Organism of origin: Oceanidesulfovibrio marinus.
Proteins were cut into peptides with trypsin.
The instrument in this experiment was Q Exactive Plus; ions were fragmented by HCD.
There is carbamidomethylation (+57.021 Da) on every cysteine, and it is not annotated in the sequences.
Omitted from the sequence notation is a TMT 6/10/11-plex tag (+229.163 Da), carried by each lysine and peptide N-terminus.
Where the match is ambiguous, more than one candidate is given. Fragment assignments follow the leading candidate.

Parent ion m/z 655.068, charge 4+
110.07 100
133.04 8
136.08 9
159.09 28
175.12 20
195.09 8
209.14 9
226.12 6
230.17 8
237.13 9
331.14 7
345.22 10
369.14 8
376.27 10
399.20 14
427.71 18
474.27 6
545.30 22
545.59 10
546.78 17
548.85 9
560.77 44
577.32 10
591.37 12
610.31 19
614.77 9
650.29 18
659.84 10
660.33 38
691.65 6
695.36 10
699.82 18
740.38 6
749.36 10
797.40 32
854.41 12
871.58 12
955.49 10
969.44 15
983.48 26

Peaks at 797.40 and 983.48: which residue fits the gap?
The gap comes to 186.08. The residue that fits is tryptophan (W), residue mass 186.08.

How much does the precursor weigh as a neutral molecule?
Neutral mass = 4 × (m/z − 1.00728) = 2616.243 Da.

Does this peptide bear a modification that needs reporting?
No reportable modification.

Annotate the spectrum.
175.12 (y1), 345.22 (y3), 474.27 (y4), 545.30 (y5), 660.33 (y6), 399.20 (y7^2), 854.41 (y8), 427.71 (y8^2), 969.44 (y9), 614.77 (y11^2), 650.29 (y12^2), 699.82 (y13^2), 749.36 (y14^2), 545.59 (y15^3), 577.32 (b3), 740.38 (b4), 797.40 (b5), 983.48 (b6), 560.77 (b7^2), 610.31 (b8^2), 659.84 (b9^2), 695.36 (b10^2), 691.65 (b16^3), 955.49 (a6), 195.09 (int(GH)), 209.14 (int(HV-CO)), 237.13 (int(HV)), 331.14 (int(VAC)), 110.07 (imm(H)), 133.04 (imm(C(cam))), 136.08 (imm(Y)), 159.09 (imm(W)), 230.17 (intact tag)

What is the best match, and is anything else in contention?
{"FEAYGWHVVACVDGHDAEAVR": "99%"}

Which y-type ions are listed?
y1, y3, y4, y5, y6, y7, y8, y9, y11, y12, y13, y14 and y15.

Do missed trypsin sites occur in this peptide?
No, none.